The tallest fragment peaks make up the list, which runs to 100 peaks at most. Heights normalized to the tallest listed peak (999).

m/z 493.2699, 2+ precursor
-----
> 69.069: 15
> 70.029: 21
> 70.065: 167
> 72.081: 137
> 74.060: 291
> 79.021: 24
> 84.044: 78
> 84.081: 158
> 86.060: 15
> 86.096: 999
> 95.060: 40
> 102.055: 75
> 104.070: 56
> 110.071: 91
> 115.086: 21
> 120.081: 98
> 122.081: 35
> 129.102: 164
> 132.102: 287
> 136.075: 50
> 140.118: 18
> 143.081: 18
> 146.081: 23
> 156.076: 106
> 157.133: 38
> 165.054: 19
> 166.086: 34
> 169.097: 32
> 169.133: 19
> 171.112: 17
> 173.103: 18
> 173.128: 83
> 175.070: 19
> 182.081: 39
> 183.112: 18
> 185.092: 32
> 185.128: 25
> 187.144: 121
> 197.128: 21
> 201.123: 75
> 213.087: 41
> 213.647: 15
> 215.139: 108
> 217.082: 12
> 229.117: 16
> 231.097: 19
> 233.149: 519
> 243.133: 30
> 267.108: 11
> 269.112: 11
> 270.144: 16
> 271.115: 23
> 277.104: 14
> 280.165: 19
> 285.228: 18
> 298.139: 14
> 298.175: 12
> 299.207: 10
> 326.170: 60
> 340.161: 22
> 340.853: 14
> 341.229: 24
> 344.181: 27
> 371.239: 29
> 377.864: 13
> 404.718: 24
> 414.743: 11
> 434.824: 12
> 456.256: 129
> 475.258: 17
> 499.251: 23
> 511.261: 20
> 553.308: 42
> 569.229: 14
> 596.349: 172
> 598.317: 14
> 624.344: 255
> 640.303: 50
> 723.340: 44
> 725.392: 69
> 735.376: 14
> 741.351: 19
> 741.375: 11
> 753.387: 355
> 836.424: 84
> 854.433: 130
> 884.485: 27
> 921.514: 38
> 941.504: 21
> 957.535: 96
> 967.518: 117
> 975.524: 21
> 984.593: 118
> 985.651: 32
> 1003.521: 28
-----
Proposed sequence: IARDPAETL [almost certain, 99%]
Modified residues: none
Monoisotopic mass: 984.5240 Da
Precursor error: +1.3 ppm
Share of listed intensity explained: 60%
Observed mass: 984.525 Da
Labelled peaks:
y1 132.102
y2 233.149
b2 185.128
b3 341.229
b4 456.256
b5 553.308
b6 624.344
b7 753.387
b8 854.433
y2-18 215.139
y3-18 344.181
b7-18 735.376
b8-18 836.424
a2 157.133
a6 596.349
a7 725.392
int PA 169.097
int DP-28 185.092
int DP 213.087
int ET 231.097
int PAE 298.139
imm P 70.065
imm T 74.060
imm E-18 84.044
imm L/I 86.096
imm E 102.055

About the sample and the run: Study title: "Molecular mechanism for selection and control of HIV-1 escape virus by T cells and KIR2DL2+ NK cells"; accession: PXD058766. Species in the dataset: Homo sapiens and Human immunodeficiency virus 1. Experimental condition: strain: CD4.221-C*12:02; material: B lymphoblastoid cells; treatment: HIV-1 NL4-3 infection; genotype: virus wild type; time: 3 days post infection; extract: HLA class I peptides (W6/32 immunoprecipitation); fraction: odd fraction pool. Proteolytic digestion was not part of the sample preparation. Instrument: Q Exactive HF.